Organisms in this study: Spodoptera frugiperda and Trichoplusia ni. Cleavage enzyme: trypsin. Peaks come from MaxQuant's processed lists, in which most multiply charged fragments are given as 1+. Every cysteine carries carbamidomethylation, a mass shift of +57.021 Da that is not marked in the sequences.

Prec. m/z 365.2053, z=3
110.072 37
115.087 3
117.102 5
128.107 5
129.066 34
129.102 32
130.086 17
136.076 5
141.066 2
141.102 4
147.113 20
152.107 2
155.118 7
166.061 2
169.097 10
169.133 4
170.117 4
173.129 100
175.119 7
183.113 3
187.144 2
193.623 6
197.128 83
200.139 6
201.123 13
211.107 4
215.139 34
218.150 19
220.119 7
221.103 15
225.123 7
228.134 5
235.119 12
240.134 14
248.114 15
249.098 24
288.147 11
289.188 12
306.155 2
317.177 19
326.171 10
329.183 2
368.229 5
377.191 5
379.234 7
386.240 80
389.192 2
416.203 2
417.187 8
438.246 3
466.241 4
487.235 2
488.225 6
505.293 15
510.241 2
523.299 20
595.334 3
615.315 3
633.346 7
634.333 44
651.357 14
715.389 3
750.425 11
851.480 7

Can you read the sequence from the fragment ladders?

Given a precursor m/z of 365.2053 and a charge of 3+, the neutral mass equals 1092.594 Da.

y fragments, read from the C-terminus, starting with one water and one proton (19.018):
y1 147.113: +128.095 = K
y2 218.150: +71.037 = A
y3 289.188: +71.038 = A
y4 386.240: +97.052 = P
y5 523.299: +137.059 = H
y6 651.357: +128.058 = Q
y7 750.425: +99.068 = V
y8 851.480: +101.055 = T
What is left from the last y ion to MH+: 242.12 = possibly E + L/I, or K + N, or N + Q

So far the sequence reads {242.12}TVQHPAAK, with masses in place of the unread parts.

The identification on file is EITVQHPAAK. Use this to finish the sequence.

Gap 242.12 -> EI (242.127)
Its calculated mass is 1092.593 Da, and the precursor gives 1092.594.

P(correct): 0.99
Interpreted peaks: 147.113 is y1; 218.150 is y2; 289.188 is y3; 386.240 is y4; 193.623 is y4^2+; 523.299 is y5; 651.357 is y6; 750.425 is y7; 851.480 is y8; 129.102 is y1-18; 130.086 is y1-17; 200.139 is y2-18; 201.123 is y2-17; 368.229 is y4-18; 634.333 is y6-17; 225.123 is b2-18; 326.171 is b3-18; 215.139 is a2; 141.102 is int. PA-28; 169.097 is int. PA; 228.134 is int. VQ; 235.119 is int. HP; 240.134 is int. PAA; 306.155 is int. HPA; 329.183 is int. TVQ; 377.191 is int. HPAA; 466.241 is int. TVQH; 110.072 is Imm-H